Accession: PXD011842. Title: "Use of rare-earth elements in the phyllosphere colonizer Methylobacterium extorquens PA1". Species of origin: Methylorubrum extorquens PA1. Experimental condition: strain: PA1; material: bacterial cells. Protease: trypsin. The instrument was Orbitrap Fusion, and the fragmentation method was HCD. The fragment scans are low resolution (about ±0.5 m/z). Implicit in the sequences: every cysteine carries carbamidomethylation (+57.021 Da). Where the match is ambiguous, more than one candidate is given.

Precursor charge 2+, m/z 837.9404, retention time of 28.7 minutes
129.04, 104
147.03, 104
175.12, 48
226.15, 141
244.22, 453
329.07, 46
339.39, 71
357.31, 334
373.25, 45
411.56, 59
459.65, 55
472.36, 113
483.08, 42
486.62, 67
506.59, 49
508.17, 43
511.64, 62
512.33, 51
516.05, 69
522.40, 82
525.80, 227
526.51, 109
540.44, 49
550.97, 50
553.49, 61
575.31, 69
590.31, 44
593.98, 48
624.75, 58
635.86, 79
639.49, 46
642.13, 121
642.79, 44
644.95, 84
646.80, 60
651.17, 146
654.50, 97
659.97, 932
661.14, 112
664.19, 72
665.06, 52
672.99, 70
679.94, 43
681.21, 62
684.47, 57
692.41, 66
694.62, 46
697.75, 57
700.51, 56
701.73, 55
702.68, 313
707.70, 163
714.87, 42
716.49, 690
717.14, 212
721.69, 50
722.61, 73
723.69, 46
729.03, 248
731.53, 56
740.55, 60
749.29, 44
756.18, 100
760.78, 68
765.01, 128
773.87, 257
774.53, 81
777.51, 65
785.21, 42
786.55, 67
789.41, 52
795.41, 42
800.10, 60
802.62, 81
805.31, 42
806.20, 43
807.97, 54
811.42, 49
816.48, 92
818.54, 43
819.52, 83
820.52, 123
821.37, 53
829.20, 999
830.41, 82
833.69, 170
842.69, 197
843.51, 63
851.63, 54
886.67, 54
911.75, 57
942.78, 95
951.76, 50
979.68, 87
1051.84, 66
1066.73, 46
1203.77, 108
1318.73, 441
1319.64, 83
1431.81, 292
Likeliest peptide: AFGPVVRDHSHDLPK (almost certain, 99%)
Precursor error: +1.5 ppm; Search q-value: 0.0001; Protein's organism: Methylorubrum extorquens; Observed mass: 1673.866 Da
Fragment ions: y2 244.22; y3 357.31; y7 833.69; y12²⁺ 700.51; y13²⁺ 729.03; y14²⁺ 802.62; b4 373.25; b8 842.69; b9 979.68; b10 1066.73; b12 1318.73; b12²⁺ 659.97; b13 1431.81; b13²⁺ 716.49; b14²⁺ 765.01; y2-H2O 226.15; y3-H2O 339.39; y7-NH3 816.48; b6-H2O 553.49; b5 or y4 472.36; y10 or b11 1203.77; p-H2O²⁺ 829.20; b8 iso1 843.51; b12 iso1 1319.64